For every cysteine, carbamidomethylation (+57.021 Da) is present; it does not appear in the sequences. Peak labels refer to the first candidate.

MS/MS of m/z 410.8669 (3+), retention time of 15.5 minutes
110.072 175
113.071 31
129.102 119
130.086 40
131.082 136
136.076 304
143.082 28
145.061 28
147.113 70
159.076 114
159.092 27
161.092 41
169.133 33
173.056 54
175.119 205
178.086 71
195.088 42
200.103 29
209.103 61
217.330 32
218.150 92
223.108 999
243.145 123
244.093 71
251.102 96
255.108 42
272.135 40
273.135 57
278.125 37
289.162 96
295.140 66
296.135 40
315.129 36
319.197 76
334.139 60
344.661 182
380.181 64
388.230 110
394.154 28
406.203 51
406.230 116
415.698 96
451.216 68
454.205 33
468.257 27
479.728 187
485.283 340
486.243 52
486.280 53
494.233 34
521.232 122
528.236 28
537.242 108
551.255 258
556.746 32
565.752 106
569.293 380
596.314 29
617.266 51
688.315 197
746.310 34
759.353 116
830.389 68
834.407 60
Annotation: 110.072 imm. H, 136.076 imm. Y, 161.092 a2, 175.119 y1, 243.145 y4++, 272.135 y2-NH3, 278.125 internal-SAH-H2O, 289.162 y2, 296.135 internal-SAH, 388.230 y3, 454.205 b5, 468.257 y4-NH3, 485.283 y4, 486.243 y8++, 596.314 y5-H2O, 617.266 b6, 746.310 b7, 834.407 y7
Best candidate: TSAHGYEPVNR
Assignment confidence: 99%
Modified residues: none
Monoisotopic mass: 1229.5789 Da
Mass error: -0.0 ppm
Intensity explained: 27%
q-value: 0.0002
Protein's organism: Phaffia rhodozyma
Precursor neutral mass: 1229.579 Da
Order not shown by the fragments: T1-A3
Likely co-fragmented peptide: TGNGAAAHGGFDR (3+, m/z 410.86): 159.076 b2, 494.233 y4, 551.255 y5, 688.315 y6, 759.353 y7, 830.389 y8

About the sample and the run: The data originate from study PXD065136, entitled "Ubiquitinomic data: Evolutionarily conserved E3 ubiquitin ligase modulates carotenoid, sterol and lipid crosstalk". Sample source (organism): Phaffia rhodozyma. Conditions of this sample: strain: CBS 6938; genotype: wild type; material: cells; time: 12 h culture; extract: K-ε-GG ubiquitin remnant peptide enrichment. The protease here was trypsin. Peptides were fragmented with HCD and the spectra were recorded on Q Exactive HF-X.